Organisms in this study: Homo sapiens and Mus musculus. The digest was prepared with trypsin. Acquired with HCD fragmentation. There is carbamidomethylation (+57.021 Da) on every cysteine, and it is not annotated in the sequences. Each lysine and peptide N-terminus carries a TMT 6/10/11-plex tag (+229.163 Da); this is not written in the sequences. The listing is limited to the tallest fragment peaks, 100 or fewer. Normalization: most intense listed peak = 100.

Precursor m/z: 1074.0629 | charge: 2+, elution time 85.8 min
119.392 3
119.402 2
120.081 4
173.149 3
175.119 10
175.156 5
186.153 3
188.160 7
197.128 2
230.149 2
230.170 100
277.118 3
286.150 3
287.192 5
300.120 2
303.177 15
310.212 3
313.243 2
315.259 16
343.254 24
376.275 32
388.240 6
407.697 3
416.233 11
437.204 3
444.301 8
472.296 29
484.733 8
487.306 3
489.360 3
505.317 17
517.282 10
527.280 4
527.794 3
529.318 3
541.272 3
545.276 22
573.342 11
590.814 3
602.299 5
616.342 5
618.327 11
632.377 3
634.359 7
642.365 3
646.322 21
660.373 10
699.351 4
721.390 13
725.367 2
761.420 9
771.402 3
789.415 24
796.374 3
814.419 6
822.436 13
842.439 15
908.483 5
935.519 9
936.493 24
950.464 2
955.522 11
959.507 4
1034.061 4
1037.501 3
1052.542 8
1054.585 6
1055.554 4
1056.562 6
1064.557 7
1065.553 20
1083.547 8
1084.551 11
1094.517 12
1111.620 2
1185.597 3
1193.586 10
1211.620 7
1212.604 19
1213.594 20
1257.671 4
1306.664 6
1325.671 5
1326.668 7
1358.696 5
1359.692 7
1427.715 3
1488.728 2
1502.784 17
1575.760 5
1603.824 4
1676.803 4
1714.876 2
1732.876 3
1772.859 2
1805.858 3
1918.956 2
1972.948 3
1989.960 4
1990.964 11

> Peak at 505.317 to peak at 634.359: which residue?
A gap of 129.042 fits glutamate (E), residue mass 129.043.

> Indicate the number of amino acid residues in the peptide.
Its length is 14 residues.

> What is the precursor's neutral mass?
The value is 2146.111 Da, the product of (m/z − 1.00728) and 2.

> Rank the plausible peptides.
LETSEFFELTSEEK [0.99]

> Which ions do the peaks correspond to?
230.170 → intact tag
376.275 → y1
472.296 → b2
343.254 → b1
789.415 → b5
936.493 → b6
1065.553 → parent-NH3²⁺
1212.604 → b8
505.317 → y2
315.259 → a1
721.390 → y4
822.436 → y5
573.342 → b3
1084.551 → b7 isotope
660.373 → b4
935.519 → y6
761.420 → a5
444.301 → a2
1083.547 → b7
634.359 → y3
1211.620 → y8
1326.668 → b9 isotope
1359.692 → y9 isotope
1064.557 → y7
616.342 → y3-H2O
908.483 → a6
1325.671 → b9
1358.696 → y9
1055.554 → a7
120.081 → F immonium
632.377 → a4
771.402 → b5-H2O
642.365 → b4-H2O
487.306 → y2-H2O